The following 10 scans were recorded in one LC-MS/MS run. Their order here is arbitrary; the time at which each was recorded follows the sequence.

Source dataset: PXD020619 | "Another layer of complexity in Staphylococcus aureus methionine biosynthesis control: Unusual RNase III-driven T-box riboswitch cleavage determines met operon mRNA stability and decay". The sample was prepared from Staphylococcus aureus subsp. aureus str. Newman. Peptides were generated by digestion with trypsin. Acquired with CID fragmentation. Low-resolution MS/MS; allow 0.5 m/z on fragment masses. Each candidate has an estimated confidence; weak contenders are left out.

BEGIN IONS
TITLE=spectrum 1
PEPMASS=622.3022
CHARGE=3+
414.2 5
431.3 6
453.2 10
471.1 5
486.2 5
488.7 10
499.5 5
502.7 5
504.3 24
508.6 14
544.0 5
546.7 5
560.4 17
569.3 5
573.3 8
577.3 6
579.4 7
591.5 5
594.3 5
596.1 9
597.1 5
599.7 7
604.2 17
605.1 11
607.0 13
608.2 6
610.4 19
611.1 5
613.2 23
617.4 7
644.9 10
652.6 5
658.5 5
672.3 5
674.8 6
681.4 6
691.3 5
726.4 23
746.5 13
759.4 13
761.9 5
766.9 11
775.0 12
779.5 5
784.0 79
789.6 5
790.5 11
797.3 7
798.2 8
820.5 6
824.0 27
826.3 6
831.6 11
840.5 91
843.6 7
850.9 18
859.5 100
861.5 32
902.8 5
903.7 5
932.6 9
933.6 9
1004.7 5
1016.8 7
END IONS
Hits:
- ANIDYKDIADEIREAE 0.99
Fragment assignments: {"b15^2": 859.5, "y14^2": 840.5, "y13^2": 784.0, "y7": 861.5, "b14^2": 824.0, "y4": 504.3, "y12^2": 726.4, "b10^2 or b5-NH3": 560.4, "y6": 746.5, "b13^2": 759.4, "y13-H2O^2": 775.0, "y11^2": 644.9, "y8": 932.6, "y5": 617.4, "b12^2": 681.4, "b5": 577.3, "b7": 820.5, "b9": 1004.7, "b4": 414.2}
RT (min): 100.3

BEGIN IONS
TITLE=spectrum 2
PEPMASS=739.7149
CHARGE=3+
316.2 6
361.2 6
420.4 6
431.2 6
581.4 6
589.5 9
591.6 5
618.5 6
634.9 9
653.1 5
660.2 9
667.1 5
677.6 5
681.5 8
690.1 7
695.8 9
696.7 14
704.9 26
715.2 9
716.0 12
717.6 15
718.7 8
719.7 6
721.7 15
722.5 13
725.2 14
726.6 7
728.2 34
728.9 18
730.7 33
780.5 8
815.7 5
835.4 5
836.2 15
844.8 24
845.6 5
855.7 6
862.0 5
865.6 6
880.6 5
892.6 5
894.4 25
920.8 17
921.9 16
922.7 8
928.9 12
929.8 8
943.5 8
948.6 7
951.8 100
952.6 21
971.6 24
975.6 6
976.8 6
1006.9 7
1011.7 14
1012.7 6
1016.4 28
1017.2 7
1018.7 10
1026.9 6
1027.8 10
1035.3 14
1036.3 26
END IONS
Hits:
- WEDVQIQHGIGDLHIDLTK 0.99
Fragment assignments: {"y17^2": 951.8, "y18^2": 1016.4, "b8 or b18^2": 1036.3, "y16^2": 894.4, "y15^2": 844.8, "y9": 1011.7, "b16^2": 928.9, "y12^2": 660.2, "y17^3": 634.9, "y5": 589.5, "y14^2": 780.5, "y6": 726.6, "b12^2": 690.1, "b2": 316.2, "y9 isotope": 1012.7, "b3": 431.2, "y3": 361.2, "y11^2": 591.6}
RT (min): 102.3

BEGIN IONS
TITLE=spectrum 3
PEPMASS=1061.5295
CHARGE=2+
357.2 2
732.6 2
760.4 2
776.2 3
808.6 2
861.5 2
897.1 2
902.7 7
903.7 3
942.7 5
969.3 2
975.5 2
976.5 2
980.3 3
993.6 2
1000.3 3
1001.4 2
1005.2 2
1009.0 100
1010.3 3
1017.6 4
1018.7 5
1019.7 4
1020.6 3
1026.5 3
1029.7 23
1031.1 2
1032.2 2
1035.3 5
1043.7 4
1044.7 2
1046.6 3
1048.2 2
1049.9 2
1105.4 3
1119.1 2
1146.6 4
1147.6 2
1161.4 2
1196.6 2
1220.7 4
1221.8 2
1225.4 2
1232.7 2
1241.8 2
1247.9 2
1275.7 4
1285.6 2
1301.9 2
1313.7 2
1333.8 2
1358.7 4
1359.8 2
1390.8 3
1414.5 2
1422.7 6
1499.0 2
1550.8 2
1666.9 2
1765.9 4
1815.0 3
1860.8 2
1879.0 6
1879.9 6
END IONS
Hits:
- ISEIEKM(+15.99)EEDGLFEVLPK 0.90
Fragment assignments: {"y8": 902.7, "b16 isotope": 1879.9, "b16": 1879.0, "y12": 1422.7, "y9": 1017.6, "b15": 1765.9, "y10": 1146.6, "y11": 1275.7, "b10": 1220.7, "b9": 1105.4, "y8 isotope": 903.7, "b12": 1390.8, "y13^2": 776.2, "b10 isotope": 1221.8, "y6": 732.6, "b14": 1666.9, "y15^2": 897.1, "y10 isotope": 1147.6}
RT (min): 103.7

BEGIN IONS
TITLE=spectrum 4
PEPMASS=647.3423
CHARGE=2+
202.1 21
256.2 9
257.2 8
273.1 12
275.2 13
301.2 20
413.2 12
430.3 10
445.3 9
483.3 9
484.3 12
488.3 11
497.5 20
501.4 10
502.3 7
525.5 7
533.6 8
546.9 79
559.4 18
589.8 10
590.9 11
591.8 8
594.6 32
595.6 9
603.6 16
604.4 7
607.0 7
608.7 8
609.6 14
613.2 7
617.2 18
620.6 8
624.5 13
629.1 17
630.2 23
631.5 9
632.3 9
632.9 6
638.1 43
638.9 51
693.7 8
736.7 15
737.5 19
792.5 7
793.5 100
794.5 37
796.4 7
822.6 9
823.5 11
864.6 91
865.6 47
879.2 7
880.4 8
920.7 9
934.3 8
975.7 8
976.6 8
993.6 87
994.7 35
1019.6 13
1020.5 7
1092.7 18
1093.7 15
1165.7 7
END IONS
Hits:
- SNVEAFSNAVKK 0.99
Fragment assignments: {"y7": 793.5, "y8": 864.6, "y9": 993.6, "y10^2": 546.9, "y8 isotope": 865.6, "parent-H2O^2": 638.1, "y7 isotope": 794.5, "y9 isotope": 994.7, "b2": 202.1, "b3": 301.2, "y9^2": 497.5, "y10": 1092.7, "y5": 559.4, "y10 isotope": 1093.7, "y2": 275.2, "b10": 1019.6, "b5-NH3": 484.3, "a3": 273.1, "b4-NH3": 413.2, "b5": 501.4, "b4": 430.3, "b5-H2O": 483.3, "y4": 445.3, "y9-H2O": 975.7, "b10 isotope": 1020.5}
RT (min): 28.1

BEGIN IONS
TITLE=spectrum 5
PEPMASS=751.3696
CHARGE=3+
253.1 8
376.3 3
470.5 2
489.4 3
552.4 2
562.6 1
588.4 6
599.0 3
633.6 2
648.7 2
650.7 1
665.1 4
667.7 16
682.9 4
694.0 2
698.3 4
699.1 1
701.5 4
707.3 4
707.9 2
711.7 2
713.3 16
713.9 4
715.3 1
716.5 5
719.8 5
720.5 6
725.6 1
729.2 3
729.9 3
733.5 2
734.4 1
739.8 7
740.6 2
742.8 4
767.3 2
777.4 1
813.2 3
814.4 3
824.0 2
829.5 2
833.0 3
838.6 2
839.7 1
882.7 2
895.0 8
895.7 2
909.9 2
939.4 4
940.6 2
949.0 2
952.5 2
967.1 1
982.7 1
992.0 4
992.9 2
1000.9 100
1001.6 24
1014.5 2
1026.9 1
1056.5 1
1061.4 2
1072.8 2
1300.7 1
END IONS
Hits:
- DHPDYADLEKETHLVISNR 0.99
Fragment assignments: {"y17^2": 1000.9, "y18^3": 713.3, "y17^3": 667.7, "b2": 253.1, "y5": 588.4, "y6": 701.5, "y10^2": 599.0, "y4": 489.4, "y14^2": 813.2, "b14^2": 833.0, "y3": 376.3, "b12^2": 707.9, "b15^2": 882.7, "y7": 838.6, "y7 isotope": 839.7}
RT (min): 80.3

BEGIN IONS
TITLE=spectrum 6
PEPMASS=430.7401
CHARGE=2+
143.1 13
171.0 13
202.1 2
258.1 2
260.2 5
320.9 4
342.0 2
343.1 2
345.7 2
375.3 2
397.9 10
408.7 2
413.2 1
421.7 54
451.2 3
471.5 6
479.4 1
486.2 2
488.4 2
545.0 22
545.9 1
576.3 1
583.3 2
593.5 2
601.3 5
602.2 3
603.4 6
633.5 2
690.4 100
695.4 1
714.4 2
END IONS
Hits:
- GISDLDLK 0.99
Fragment assignments: {"y6": 690.4, "parent-H2O^2": 421.7, "b2": 171.0, "a2": 143.1, "y5": 603.4, "b6": 601.3, "y2": 260.2, "b6 isotope": 602.2, "y6^2": 345.7, "y3": 375.3, "y4": 488.4, "b7": 714.4, "b6-H2O": 583.3, "b5": 486.2, "b3": 258.1}
RT (min): 60.2

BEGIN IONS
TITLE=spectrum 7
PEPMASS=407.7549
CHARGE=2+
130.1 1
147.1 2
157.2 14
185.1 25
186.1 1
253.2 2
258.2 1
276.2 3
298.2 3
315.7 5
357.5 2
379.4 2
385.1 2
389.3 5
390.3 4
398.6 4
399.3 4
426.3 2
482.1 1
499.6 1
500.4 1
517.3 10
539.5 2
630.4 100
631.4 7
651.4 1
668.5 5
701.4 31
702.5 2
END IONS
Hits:
- IALQLEK 0.99
Fragment assignments: {"y5": 630.4, "y6": 701.4, "b2": 185.1, "a2": 157.2, "y4": 517.3, "y5 isotope": 631.4, "b6": 668.5, "y5^2": 315.7, "y3": 389.3, "y2": 276.2, "b3": 298.2, "b5": 539.5, "y6 isotope": 702.5, "b4": 426.3, "y1": 147.1}
RT (min): 45.6

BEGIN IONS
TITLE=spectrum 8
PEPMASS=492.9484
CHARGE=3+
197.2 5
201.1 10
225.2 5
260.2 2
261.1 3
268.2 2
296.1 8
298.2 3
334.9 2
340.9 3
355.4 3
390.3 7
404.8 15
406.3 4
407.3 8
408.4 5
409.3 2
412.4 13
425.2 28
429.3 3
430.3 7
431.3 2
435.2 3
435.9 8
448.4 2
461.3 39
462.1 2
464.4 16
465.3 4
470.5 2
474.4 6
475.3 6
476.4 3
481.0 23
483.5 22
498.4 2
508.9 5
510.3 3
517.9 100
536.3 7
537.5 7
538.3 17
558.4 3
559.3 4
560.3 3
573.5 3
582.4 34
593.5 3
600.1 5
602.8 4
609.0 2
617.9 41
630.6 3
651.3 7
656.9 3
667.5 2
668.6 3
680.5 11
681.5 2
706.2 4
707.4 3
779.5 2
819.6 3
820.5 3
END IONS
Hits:
- EIAEILKSEGFIK 0.99
Fragment assignments: {"y9^2": 517.9, "y11^2": 617.9, "y8^2": 461.3, "y10^2": 582.4, "b4-H2O": 425.2, "b5-H2O": 538.3, "y4": 464.4, "y7^2": 404.8, "y11^3": 412.4, "y6": 680.5, "b3-H2O": 296.1, "y3": 407.3, "y4 isotope": 465.3, "y5": 593.5, "y6 isotope": 681.5, "y2": 260.2}
RT (min): 100.3

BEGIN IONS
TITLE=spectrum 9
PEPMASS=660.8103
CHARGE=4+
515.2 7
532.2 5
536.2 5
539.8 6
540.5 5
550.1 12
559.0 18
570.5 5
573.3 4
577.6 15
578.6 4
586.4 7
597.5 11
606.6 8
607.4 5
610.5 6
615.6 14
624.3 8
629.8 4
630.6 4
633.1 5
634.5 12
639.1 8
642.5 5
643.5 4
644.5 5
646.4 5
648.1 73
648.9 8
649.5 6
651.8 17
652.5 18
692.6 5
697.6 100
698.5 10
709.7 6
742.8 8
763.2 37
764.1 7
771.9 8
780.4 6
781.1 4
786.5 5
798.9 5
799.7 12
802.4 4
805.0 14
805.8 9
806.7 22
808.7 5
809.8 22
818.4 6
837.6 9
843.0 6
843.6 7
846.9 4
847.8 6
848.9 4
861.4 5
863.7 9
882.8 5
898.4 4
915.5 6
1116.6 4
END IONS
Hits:
- LNYHEEENSMVTDFEDLKELGK 0.99
Fragment assignments: {"y12^2": 697.6, "y11^2": 648.1, "y13^2": 763.2, "y14^2": 806.7, "b9^2": 559.0, "y20^3": 805.0, "y10^2": 597.5, "y15^2": 863.7, "b10^2": 624.3, "b7": 915.5, "y7": 802.4}
RT (min): 99.7

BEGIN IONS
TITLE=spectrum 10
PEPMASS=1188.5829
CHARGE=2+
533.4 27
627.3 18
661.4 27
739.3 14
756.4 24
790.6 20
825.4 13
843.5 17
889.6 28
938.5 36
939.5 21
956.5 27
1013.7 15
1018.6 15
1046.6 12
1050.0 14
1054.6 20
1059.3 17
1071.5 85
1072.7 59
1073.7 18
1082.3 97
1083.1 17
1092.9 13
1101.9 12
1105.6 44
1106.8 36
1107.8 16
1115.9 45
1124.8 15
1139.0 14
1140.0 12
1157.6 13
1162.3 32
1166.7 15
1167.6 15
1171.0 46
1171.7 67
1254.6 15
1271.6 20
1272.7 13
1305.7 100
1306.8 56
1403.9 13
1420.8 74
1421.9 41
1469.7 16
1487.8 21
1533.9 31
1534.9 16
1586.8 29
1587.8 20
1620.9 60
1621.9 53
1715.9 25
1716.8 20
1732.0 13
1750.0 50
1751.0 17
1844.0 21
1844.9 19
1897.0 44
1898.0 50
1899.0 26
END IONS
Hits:
- VNHEFESLDLSSEVEKGESIK 0.99
Fragment assignments: {"y12": 1305.7, "y19^2": 1082.3, "b9": 1071.5, "y13": 1420.8, "y15": 1620.9, "b9 isotope": 1072.7, "y12 isotope": 1306.8, "y15 isotope": 1621.9, "y17 isotope": 1898.0, "y16": 1750.0, "y10": 1105.6, "y17": 1897.0, "y13 isotope": 1421.9, "y10 isotope": 1106.8, "b8-H2O": 938.5, "y14": 1533.9, "b14": 1586.8, "y8": 889.6, "b8": 956.5, "y6": 661.4, "y5": 533.4, "b15": 1715.9, "b6": 756.4, "b16": 1844.0, "b13": 1487.8, "b15 isotope": 1716.8, "b9-NH3": 1054.6, "y7": 790.6, "b14 isotope": 1587.8, "b11": 1271.6, "b16 isotope": 1844.9, "b5": 627.3, "b19^2": 1059.3, "y16 isotope": 1751.0, "b7": 843.5, "b13-H2O": 1469.7, "y14 isotope": 1534.9, "b10-H2O": 1166.7, "y18^2": 1013.7, "y9": 1018.6, "b11-NH3": 1254.6, "y20^2": 1139.0, "b6-NH3": 739.3, "b11 isotope": 1272.7, "b7-H2O": 825.4, "y16-H2O": 1732.0}
RT (min): 77.7